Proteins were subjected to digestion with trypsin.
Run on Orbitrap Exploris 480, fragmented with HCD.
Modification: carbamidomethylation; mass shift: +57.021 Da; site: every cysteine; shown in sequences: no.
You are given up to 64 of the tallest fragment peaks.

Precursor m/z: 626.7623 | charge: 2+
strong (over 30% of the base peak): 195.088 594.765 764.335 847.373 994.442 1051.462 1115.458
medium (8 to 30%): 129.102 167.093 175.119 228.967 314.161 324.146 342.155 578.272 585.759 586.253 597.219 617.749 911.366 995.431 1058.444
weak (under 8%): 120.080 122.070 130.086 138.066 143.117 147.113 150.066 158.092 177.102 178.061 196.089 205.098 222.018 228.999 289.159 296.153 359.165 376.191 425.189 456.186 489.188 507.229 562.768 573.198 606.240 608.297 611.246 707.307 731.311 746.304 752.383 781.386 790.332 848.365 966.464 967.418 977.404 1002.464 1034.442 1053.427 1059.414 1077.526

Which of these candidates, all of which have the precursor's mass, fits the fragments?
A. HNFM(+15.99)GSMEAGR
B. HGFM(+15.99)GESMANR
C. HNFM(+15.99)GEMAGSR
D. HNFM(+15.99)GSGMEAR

Answer: B
Matched b and y ions per candidate: 3 for A, 12 for B, 3 for C and 3 for D.

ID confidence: 99%
Peak identities: 120.080: Imm-F; 158.092: y1-NH3; 167.093: a2; 175.119: y1; 177.102: GF-CO internal; 195.088: b2; 196.089: b2 iso1; 205.098: GF internal; 289.159: y2; 314.161: a3; 324.146: b3-H2O; 342.155: b3; 425.189: b4-CH4SO; 456.186: y8++; 489.188: b4; 578.272: y5; 594.765: parent-CH4SO++; 617.749: parent-H2O++; 707.307: y6; 764.335: y7; 847.373: y8-CH4SO; 911.366: y8; 994.442: y9-CH4SO; 1051.462: y10-CH4SO; 1058.444: y9; 1115.458: y10